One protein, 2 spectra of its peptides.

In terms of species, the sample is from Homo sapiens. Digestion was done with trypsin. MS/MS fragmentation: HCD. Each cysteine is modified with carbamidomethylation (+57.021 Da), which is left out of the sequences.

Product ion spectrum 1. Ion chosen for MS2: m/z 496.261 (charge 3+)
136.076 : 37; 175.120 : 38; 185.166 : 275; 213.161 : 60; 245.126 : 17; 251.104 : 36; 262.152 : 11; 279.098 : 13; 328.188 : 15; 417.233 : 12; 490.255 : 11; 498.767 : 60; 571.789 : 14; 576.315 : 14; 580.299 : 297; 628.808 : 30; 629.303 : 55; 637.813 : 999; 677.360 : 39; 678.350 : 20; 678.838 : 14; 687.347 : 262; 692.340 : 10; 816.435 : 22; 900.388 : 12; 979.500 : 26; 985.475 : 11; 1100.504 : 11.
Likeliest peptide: LVDYYRTNSISR
Confidence: 0.99
Peak annotations: y10(2+) (637.81), y9(2+) (580.30), a2 (185.17), y11(2+) (687.35), b2 (213.16), y8(2+) (498.77), y10-NH3(2+) (629.30), y6 (677.36), y1 (175.12), immonium Y (136.08), internal-DY-CO (251.10), y10-H2O(2+) (628.81), y8-NH3 (979.50), y7-NH3 (816.44), y2-NH3 (245.13), b3 (328.19), y11-NH3(2+) (678.84), y9-NH3(2+) (571.79), y5 (576.32), internal-DY (279.10), y7(2+) (417.23), prec-H2O(3+) (490.26), y2 (262.15)

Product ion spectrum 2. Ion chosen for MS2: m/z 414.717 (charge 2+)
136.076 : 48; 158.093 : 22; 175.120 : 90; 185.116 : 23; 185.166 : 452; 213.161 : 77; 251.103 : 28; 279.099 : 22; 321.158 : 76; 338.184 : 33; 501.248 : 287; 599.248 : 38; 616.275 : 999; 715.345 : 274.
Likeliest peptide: LVDYYR
Confidence: 0.99
Peak annotations: y4 (616.28), a2 (185.17), y3 (501.25), y5 (715.35), y1 (175.12), b2 (213.16), y2-NH3 (321.16), immonium Y (136.08), y4-NH3 (599.25), y2 (338.18), internal-DY-CO (251.10), y1-NH3 (158.09), internal-DY (279.10)

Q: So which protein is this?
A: GRB2-related adapter protein 2 (GRAP2, O75791).

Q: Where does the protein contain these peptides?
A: LVDYYR (128-133), LVDYYRTNSISR (128-139).

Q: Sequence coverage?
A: Sequence coverage: 12/330 residues, 4%.